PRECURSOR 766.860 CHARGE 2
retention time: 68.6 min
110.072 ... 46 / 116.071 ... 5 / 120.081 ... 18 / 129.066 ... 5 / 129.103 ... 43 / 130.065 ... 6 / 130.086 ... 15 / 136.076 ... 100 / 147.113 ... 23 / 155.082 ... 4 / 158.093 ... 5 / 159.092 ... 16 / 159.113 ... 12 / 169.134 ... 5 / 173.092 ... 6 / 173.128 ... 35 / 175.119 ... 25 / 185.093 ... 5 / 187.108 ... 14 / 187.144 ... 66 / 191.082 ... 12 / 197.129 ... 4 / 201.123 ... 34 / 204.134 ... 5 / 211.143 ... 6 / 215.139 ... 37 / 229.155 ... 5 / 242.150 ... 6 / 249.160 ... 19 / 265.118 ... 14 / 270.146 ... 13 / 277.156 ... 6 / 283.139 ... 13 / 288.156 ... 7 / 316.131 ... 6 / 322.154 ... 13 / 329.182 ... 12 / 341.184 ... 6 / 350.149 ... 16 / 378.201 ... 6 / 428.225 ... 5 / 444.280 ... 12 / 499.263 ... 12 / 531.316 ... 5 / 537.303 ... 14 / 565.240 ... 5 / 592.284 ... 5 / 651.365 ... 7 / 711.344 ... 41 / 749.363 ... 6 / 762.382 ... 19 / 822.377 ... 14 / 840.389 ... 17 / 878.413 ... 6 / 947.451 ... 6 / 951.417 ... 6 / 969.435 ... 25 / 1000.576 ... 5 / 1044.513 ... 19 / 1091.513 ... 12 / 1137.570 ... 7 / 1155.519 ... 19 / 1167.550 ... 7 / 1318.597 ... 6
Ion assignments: 147.113 (y1 +K), 428.225 (y4 +SGH), 499.263 (y5 +A), 711.344 (y7 +PD), 840.389 (y8 +E), 969.435 (y9 +E), 1155.519 (y10 +W), 215.139 (b2 +TL), 378.201 (b3 +Y), 822.377 (b6 +WEE), 129.103 (y1-H2O), 130.086 (y1-NH3), 951.417 (y9-H2O), 197.129 (b2-H2O), 187.144 (a2), 249.160 (internal-LY-CO), 277.156 (internal-LY), 316.131 (internal-WE), 322.154 (internal-YW-CO), 350.149 (internal-YW), 565.240 (internal-PDASGH), 110.072 (immonium H), 136.076 (immonium Y), 159.092 (immonium W)
First choice: TLYWEEPDASGHK (very likely)
Elemental formula: C69H97N17O23; Explained intensity: 58%; Bond coverage: 8 of 12; From protein: Bis(5'-adenosyl)-triphosphatase ENPP4 (ENPP4, Q9Y6X5); Residues: 182-194; Neutral mass: 1531.705 Da; Stretches of unproven order: T1-L2, P7-D8, S10-H12

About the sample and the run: In terms of species, the sample is from Homo sapiens. Experimental condition: material: colon mucosa biopsy (sigmoid); clinical group: ulcerative colitis (non-inflamed tissue); method: nanoLC C18, Q Exactive Plus, positive DDA, label-free. Precursor fragmentation: HCD.